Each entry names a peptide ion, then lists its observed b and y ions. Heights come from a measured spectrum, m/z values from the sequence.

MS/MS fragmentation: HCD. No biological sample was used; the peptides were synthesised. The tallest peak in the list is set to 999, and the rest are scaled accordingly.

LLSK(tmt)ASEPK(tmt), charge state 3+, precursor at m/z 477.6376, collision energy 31
[227.175,120] b2
[237.168,230] y2++
[314.207,20] b3
[336.236,20] b4++
[371.755,10] b5++
[376.276,140] y1
[473.328,999] y2
[479.792,10] b7++
[559.353,90] y6++
[602.371,180] y3
[602.869,629] y7++
[659.411,70] y8++
[671.465,20] b4
[689.403,180] y4
[760.440,100] y5
[829.534,20] b6
[958.577,50] b7

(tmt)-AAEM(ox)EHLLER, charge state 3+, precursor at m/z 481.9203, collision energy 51
[175.119,829] y1
[301.207,649] b1
[304.162,160] y2
[334.198,60] y5++
[372.244,799] b2
[417.246,360] y3
[501.287,999] b3
[530.330,450] y4
[648.322,40] b4
[667.389,110] y5
[777.365,20] b5
[796.431,20] y6

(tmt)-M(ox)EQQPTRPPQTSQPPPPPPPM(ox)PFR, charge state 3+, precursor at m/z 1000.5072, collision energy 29
[175.119,200] y1
[377.206,100] b1
[419.240,100] y3
[477.747,200] y8++
[506.248,100] b2
[526.273,400] y9++
[558.787,200] b7++
[574.800,400] y10++
[623.326,599] y11++
[762.365,200] b4
[813.909,100] b12++
[857.434,100] y7
[877.938,999] b13++
[926.465,400] b14++
[942.477,100] y17++
[954.487,200] y8
[1051.539,300] y9
[1119.578,200] y20++
[1120.570,100] b18++
[1148.592,300] y10
[1245.645,400] y11
[1247.637,100] y22++
[1754.869,300] b13

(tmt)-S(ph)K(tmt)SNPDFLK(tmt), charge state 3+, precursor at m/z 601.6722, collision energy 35
[376.276,859] y1
[377.717,70] b2++
[397.169,100] b1
[424.758,140] y5++
[478.254,659] b4++
[489.360,480] y2
[584.294,400] b6++
[636.428,999] y3
[657.828,50] b7++
[703.924,160] y8++
[714.370,20] b8++
[751.455,180] y4
[848.508,619] y5
[962.551,70] y6
[1049.583,50] y7

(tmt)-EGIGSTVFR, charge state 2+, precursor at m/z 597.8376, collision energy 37
[175.119,749] y1
[322.187,100] y2
[359.213,290] b1
[416.234,240] b2
[421.256,60] y3
[522.303,50] y4
[529.318,250] b3
[586.340,280] b4
[609.336,50] y5
[666.357,310] y6
[673.372,410] b5
[774.419,999] b6
[779.441,100] y7
[836.462,809] y8
[873.488,500] b7
[1020.556,280] b8

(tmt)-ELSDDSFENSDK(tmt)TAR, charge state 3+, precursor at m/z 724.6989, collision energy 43
[175.119,859] y1
[246.156,180] y2
[347.204,140] y3
[352.734,579] y4++
[359.213,999] b1
[410.248,30] y5++
[453.764,40] y6++
[472.297,260] b2
[510.785,80] y7++
[559.329,120] b3
[575.307,10] y8++
[648.841,10] y9++
[674.356,270] b4
[692.357,80] y10++
[704.462,100] y4
[749.870,20] y11++
[789.383,410] b5
[819.489,20] y5
[876.415,170] b6
[906.521,20] y6
[963.970,10] b13++
[999.489,20] b14++
[1020.564,40] y7
[1023.483,30] b7
[1149.606,20] y8
[1152.526,20] b8

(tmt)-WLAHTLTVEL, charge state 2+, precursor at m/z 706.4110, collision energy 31
[261.145,61] y2
[360.213,30] y3
[416.250,30] b1
[419.742,999] b5++
[476.284,515] b6++
[526.808,939] b7++
[529.334,61] b2
[576.342,212] b8++
[600.371,212] b3
[640.864,818] b9++
[737.430,272] b4
[838.477,151] b5
[951.561,121] b6
[1052.609,61] b7